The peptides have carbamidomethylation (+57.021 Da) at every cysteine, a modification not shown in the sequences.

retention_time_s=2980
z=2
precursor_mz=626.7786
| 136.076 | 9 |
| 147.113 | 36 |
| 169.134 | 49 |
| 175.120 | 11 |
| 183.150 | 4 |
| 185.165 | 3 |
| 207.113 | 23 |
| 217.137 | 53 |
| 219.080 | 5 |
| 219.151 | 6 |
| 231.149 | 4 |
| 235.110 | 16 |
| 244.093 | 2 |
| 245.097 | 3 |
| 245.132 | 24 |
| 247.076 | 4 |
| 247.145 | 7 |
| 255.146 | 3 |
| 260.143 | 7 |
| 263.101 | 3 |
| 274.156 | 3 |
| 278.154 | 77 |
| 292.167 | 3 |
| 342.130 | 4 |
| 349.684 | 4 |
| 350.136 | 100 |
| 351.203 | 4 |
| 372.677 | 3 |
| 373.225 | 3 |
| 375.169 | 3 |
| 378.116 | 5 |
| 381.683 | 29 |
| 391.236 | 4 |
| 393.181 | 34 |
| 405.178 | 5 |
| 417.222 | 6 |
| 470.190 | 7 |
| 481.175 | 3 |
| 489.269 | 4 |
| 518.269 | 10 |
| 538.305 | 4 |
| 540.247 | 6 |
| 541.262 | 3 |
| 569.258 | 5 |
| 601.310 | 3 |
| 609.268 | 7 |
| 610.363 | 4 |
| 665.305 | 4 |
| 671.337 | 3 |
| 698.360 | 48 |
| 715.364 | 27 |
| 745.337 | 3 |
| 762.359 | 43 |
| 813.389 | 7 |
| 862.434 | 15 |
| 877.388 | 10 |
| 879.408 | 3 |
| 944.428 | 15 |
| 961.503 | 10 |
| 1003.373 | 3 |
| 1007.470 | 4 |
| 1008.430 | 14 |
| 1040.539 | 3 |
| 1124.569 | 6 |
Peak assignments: a2 = 217.137 | y7-CH4SO = 698.360 | y7 = 762.359 | y7^2 = 381.683 | b2 = 245.132 | y9-CH4SO = 944.428 | y9 = 1008.430 | y1 = 175.120 | y8 = 877.388 | y5 = 518.269 | y8-CH4SO = 813.389 | y4 = 417.222 | int MMD = 378.116 | y7-CH4SO^2 = 349.684 | y6 = 665.305 | y7-H2O^2 = 372.677 | y6-CH4SO = 601.310 | y7-NH3 = 745.337
Peptide: LMMDPM[+15.9949]TGANR
Match probability: 0.99
Theoretical neutral mass: 1251.5410 Da; Mass error: +1.3 ppm; Backbone bonds with an ion: 7 of 10; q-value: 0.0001; Measured neutral mass: 1251.543 Da
Apparently also in the isolation window: KYVFPEDQVK, charge 2, m/z 626.83; its peaks: y1 = 147.113 | b2 = 292.167 | b3 = 391.236 | y4 = 489.269 | b4 = 538.305 | y6 = 715.364 | y7 = 862.434 | y8 = 961.503 | y9 = 1124.569

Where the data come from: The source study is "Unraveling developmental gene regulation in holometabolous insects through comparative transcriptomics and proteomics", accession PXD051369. Species sampled: Bombyx mori. The sample: material: whole animal; time: pupa, day 3 post-pupation; stage: pupa. The sample was digested using trypsin. MS instrument: Orbitrap Exploris 480 | fragmentation: HCD.